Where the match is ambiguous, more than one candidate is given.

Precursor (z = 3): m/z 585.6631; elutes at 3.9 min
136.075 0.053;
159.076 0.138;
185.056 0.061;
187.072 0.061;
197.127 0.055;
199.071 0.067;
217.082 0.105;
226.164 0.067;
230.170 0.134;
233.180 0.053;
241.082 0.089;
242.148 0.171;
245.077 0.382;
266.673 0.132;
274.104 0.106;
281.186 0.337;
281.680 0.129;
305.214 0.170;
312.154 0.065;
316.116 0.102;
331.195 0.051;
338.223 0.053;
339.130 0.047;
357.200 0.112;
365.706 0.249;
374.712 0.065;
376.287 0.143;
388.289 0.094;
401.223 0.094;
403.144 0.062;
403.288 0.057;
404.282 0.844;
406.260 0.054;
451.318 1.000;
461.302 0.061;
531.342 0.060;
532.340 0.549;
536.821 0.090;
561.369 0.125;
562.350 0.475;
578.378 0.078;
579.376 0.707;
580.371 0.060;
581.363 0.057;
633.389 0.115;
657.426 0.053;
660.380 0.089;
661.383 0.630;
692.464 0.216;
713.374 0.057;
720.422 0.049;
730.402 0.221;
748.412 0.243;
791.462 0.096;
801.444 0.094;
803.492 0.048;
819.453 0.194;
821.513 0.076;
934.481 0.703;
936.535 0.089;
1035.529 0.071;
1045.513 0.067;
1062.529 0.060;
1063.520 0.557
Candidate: (tmtpro)-VQESADELQK(tmtpro), high
PTMs: a TMTpro tag on the N-terminus and a TMTpro tag on K10
Elemental formula: C63[13C]14H129N15[15N]4O26
Matched intensity: 78%
Bonds covered: 9 of 9
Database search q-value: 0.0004
Source protein: ADP-ribosylation factor 5 (ARF5, P84085)
Measured neutral mass: 1753.967 Da
Residues the ladder does not order: none
Annotated peaks:
136.075 0.053 = n/a;
159.076 0.138 = int(SA);
185.056 0.061 = n/a;
187.072 0.061 = int(AD);
197.127 0.055 = n/a;
199.071 0.067 = int(ES-H2O);
217.082 0.105 = int(ES);
226.164 0.067 = y1²⁺;
230.170 0.134 = n/a;
233.180 0.053 = n/a;
241.082 0.089 = n/a;
242.148 0.171 = int(LQ);
245.077 0.382 = int(DE);
266.673 0.132 = n/a;
274.104 0.106 = int(SAD);
281.186 0.337 = n/a;
281.680 0.129 = y2-NH3²⁺;
305.214 0.170 = tag ion;
312.154 0.065 = n/a;
316.116 0.102 = int(ADE);
331.195 0.051 = n/a;
338.223 0.053 = y3-NH3²⁺;
339.130 0.047 = n/a;
357.200 0.112 = n/a;
365.706 0.249 = n/a;
374.712 0.065 = n/a;
376.287 0.143 = a1;
388.289 0.094 = n/a;
401.223 0.094 = n/a;
403.144 0.062 = int(ESAD);
403.288 0.057 = n/a;
404.282 0.844 = b1;
406.260 0.054 = n/a;
451.318 1.000 = y1;
461.302 0.061 = n/a;
531.342 0.060 = n/a;
532.340 0.549 = b2;
536.821 0.090 = n/a;
561.369 0.125 = y2-H2O;
562.350 0.475 = y2-NH3;
578.378 0.078 = n/a;
579.376 0.707 = y2;
580.371 0.060 = n/a;
581.363 0.057 = n/a;
633.389 0.115 = a3;
657.426 0.053 = n/a;
660.380 0.089 = n/a;
661.383 0.630 = b3;
692.464 0.216 = y3;
713.374 0.057 = n/a;
720.422 0.049 = a4;
730.402 0.221 = b4-H2O;
748.412 0.243 = b4;
791.462 0.096 = a5;
801.444 0.094 = b5-H2O;
803.492 0.048 = y4-H2O;
819.453 0.194 = b5;
821.513 0.076 = y4;
934.481 0.703 = b6;
936.535 0.089 = y5;
1035.529 0.071 = a7;
1045.513 0.067 = b7-H2O;
1062.529 0.060 = n/a;
1063.520 0.557 = b7

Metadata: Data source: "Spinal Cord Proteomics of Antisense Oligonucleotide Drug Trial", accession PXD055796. The sample is from Homo sapiens. Conditions of this sample: run type: fraction series; material: spinal cord tissue; extract: high-pH reversed-phase peptide fraction; fraction: 54. The digestion used trypsin. How were the spectra acquired? On Orbitrap Astral, using HCD.